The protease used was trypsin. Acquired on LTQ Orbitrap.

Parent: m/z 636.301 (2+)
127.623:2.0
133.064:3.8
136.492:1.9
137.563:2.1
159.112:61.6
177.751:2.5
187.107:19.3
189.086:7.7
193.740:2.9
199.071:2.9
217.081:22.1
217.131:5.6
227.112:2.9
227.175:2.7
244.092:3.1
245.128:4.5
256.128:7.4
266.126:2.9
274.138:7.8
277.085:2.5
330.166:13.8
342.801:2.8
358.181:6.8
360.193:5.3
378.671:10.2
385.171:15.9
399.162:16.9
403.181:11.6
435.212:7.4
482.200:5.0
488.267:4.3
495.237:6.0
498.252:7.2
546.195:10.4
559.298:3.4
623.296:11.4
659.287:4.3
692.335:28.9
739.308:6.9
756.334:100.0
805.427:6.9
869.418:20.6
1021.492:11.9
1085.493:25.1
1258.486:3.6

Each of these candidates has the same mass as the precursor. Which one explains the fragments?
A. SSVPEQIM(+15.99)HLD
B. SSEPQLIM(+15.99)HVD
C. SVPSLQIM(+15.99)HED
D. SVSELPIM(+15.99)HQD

(D)

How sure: 0.99
Peak identities: 399.162 = y3, 546.195 = y4, 659.287 = y5, 756.334 = y6, 378.671 = y6²⁺, 869.418 = y7, 435.212 = y7²⁺, 1085.493 = y9, 187.107 = b2, 274.138 = b3, 403.181 = b4, 244.092 = y2-H2O, 482.200 = y4-CH4SO, 692.335 = y6-CH4SO, 739.308 = y6-NH3, 1021.492 = y9-CH4SO, 256.128 = b3-H2O, 385.171 = b4-H2O, 498.252 = b5-H2O, 159.112 = a2, 189.086 = internal-SE-CO, 199.071 = internal-SE-H2O, 217.081 = internal-SE, 266.126 = internal-HQ, 330.166 = internal-SEL, 358.181 = internal-PIM(+15.99), 495.237 = internal-PIM(+15.99)H, 623.296 = internal-PIM(+15.99)HQ